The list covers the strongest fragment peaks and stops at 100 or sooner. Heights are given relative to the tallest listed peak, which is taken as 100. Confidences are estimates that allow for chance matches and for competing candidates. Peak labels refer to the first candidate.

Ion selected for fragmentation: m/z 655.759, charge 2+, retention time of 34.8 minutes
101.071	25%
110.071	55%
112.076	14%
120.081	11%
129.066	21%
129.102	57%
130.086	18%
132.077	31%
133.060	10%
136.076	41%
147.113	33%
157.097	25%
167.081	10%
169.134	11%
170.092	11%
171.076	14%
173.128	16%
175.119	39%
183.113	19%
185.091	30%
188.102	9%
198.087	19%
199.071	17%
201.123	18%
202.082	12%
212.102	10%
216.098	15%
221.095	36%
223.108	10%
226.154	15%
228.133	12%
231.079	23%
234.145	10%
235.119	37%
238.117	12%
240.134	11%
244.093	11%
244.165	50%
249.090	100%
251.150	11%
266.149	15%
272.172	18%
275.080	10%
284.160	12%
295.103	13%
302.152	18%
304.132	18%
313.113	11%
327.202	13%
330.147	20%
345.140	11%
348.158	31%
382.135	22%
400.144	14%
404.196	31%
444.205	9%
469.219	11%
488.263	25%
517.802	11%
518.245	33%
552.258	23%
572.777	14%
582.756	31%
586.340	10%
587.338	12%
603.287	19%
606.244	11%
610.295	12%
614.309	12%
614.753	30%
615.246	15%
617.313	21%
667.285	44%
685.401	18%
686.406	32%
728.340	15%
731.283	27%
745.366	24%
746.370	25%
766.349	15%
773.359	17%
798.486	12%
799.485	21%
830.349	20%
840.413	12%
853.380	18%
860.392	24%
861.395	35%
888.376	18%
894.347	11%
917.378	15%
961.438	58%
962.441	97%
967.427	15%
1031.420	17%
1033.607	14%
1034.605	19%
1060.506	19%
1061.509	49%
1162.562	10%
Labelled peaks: 101.07 a1, 120.08 immonium F, 136.08 immonium Y, 175.12 y1, 188.10 a2, 198.09 b2-H2O, 199.07 b2-NH3, 216.10 b2, 313.11 b3-NH3, 400.14 b4-NH3, 469.22 y3, 552.26 y4-CH4SO, 667.29 y5-CH4SO, 731.28 y5, 830.35 y6-CH4SO, 894.35 y6, 917.38 y7-CH4SO, 1031.42 y8-CH4SO
Possible identities:
  QSNSYDM[Oxidation]FM[Oxidation]R - probable
Modified residues: oxidation on M7 and oxidation on M9; Chemical formula: C53H79N15O20S2; Theoretical neutral mass: 1309.5067 Da; Share of listed intensity explained: 17%; Bond coverage: 5 of 9; From protein: Aspartate--tRNA ligase, cytoplasmic (DARS1, P14868); Position in protein: 412-421; Protein's organism: Homo sapiens; Observed mass: 1309.503 Da

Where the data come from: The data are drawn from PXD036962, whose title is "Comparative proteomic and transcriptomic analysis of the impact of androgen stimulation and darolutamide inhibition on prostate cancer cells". In terms of species, the sample is from Homo sapiens. Conditions of this sample: strain: VCaP; material: prostate cancer cell line. Proteolysis was carried out with trypsin. The instrument was Q Exactive Plus, and the fragmentation method was HCD.